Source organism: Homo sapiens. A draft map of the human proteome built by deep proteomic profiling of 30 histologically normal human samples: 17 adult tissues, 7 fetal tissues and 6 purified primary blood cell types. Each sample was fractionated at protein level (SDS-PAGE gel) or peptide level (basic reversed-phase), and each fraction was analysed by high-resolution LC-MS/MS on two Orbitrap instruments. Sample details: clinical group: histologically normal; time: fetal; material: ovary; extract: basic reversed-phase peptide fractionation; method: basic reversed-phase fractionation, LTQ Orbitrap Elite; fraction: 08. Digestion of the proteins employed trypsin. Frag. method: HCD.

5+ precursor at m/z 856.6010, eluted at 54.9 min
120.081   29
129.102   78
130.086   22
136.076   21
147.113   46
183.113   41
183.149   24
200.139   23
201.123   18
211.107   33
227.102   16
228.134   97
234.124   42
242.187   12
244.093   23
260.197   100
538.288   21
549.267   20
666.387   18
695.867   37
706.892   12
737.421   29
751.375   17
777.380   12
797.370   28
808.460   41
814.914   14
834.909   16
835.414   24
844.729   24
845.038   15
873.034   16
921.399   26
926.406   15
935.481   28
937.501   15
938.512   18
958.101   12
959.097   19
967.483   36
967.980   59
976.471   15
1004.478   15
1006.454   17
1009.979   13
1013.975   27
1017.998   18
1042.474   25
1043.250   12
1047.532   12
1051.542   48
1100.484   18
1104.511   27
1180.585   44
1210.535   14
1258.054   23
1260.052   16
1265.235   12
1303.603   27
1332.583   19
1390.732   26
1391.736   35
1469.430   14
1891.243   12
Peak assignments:
147.113  y1 +K
260.197  y2 +L
538.288  y4 +YD
666.387  y5 +K
737.421  y6 +A
808.460  y7 +A
937.501  y8 +E
1051.542  y9 +N
1180.585  y10 +E
1390.732  y12 +PI
695.867  y12^2+
1104.511  y19^2+
228.134  b2 +IN
797.370  b13^2+
129.102  y1-H2O
130.086  y1-NH3
242.187  y2-H2O
751.375  y13-H2O^2+
211.107  b2-NH3
200.139  a2
227.102  internal-EP
244.093  internal-EN
120.081  Imm-F
136.076  Imm-Y
938.512  y8 13C
1391.736  y12 13C
Proposed peptide: INFDDNAEFRQKDIFAM(ox)DDKSENEPIENEAAKYDLK [0.90]
Modifications: oxidation on M17 | Molecular formula: C185H280N48O67S | Error: -0.3 ppm | Explained intensity: 54% | Bond coverage: 13 of 35 | Neutral mass: 4277.969 Da